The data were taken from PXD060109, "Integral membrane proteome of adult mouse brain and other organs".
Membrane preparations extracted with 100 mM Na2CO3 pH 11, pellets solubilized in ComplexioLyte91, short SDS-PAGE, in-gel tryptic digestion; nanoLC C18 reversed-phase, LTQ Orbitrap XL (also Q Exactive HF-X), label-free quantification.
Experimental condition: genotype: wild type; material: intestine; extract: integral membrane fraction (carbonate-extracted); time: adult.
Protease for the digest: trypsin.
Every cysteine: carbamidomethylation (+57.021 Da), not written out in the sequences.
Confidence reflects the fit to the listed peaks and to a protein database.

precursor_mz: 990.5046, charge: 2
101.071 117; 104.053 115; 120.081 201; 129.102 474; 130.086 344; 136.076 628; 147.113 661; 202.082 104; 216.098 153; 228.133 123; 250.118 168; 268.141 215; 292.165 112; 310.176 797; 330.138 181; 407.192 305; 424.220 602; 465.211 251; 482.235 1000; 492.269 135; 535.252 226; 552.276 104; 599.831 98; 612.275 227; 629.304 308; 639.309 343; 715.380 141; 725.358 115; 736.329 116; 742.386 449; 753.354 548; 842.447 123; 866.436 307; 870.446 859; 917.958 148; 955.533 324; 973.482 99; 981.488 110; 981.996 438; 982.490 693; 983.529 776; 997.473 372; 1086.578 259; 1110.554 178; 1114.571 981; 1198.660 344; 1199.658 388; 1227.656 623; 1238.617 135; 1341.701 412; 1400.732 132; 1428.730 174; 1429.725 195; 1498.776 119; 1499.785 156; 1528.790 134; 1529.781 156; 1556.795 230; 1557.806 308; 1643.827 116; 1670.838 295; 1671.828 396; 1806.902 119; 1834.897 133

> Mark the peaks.
101.071 → Q immonium
104.053 → M immonium
120.081 → F immonium
129.102 → y1-H2O
130.086 → y1-NH3
136.076 → Y immonium
147.113 → y1
202.082 → internal NS
216.098 → internal SQ
228.133 → internal IN
268.141 → b2
292.165 → y2-H2O
310.176 → y2
330.138 → internal NSQ
407.192 → y3-NH3
424.220 → y3
465.211 → b4-NH3
482.235 → b4
492.269 → b8^2
535.252 → y4-NH3
552.276 → y4
612.275 → b5-NH3
629.304 → b5
639.309 → y5
725.358 → b6-NH3
736.329 → y6-NH3
742.386 → b6
753.354 → y6
842.447 → a7
866.436 → y7
870.446 → b7
955.533 → a8
981.488 → p-H2O^2
981.996 → p-NH3^2
982.490 → p-NH3^2 M+1
983.529 → b8
997.473 → y8
1086.578 → a9
1110.554 → y9
1114.571 → b9
1199.658 → a10
1227.656 → b10
1238.617 → y10
1341.701 → b11
1400.732 → a12
1428.730 → b12
1429.725 → b12 M+1
1498.776 → y12
1499.785 → y12 M+1
1528.790 → a13
1529.781 → a13 M+1
1556.795 → b13
1557.806 → b13 M+1
1670.838 → b14
1671.828 → b14 M+1

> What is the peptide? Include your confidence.
(pyro)-QRVDFLQLMINSQNYK (confident, 99%)

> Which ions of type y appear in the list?
y1, y2, y3, y4, y5, y6, y7, y8, y9, y10 and y12.

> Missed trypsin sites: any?
The peptide has 1, after R2.